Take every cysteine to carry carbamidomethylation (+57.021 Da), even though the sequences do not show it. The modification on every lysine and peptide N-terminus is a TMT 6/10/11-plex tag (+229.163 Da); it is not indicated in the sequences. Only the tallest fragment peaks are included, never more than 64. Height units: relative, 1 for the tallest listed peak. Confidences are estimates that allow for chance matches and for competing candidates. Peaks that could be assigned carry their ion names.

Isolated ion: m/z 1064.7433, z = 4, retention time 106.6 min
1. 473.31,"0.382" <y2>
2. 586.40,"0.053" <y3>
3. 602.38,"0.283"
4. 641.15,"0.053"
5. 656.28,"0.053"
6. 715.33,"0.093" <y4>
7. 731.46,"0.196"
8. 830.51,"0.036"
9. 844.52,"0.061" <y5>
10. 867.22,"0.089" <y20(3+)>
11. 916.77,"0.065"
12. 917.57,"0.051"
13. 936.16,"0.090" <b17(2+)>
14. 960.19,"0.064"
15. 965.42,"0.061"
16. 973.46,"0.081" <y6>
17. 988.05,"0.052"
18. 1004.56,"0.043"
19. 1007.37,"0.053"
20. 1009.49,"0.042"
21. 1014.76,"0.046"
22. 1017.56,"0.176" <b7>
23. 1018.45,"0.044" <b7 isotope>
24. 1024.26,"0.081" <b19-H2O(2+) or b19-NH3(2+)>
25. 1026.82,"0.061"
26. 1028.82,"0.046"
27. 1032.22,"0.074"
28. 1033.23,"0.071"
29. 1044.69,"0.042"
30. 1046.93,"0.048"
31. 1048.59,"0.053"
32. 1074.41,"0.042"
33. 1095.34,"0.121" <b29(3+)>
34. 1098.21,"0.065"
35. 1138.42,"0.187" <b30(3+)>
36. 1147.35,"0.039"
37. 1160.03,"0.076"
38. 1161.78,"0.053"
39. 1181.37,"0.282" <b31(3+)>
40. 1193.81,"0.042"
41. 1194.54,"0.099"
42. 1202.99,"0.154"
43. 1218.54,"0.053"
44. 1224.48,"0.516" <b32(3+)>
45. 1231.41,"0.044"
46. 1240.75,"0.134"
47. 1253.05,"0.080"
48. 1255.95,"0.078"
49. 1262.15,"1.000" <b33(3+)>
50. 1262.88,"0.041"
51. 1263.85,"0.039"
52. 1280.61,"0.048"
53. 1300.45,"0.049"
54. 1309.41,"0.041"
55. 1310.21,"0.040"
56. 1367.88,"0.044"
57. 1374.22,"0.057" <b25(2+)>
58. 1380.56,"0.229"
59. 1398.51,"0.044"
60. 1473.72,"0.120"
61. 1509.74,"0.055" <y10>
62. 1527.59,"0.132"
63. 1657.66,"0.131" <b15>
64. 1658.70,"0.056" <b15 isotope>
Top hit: EEISEAEPGGGSLGDGRPPEESAHEMM(ox)EEEEEIPK (confidence 0.55); EEISEAEPGGGSLGDGRPPEESAHEM(ox)MEEEEEIPK (confidence 0.40)
Localization is not certain.

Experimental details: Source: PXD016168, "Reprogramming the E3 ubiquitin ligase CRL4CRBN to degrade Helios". Sample from Homo sapiens. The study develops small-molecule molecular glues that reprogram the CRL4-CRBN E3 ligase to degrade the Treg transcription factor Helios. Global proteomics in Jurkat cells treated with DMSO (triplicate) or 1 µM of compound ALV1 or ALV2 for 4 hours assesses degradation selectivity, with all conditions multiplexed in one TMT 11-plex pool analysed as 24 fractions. For digestion, trypsin was used. Recorded with CID fragmentation (instrument: Orbitrap Fusion Lumos). Fragments were measured at unit resolution, so match them within 0.5 m/z.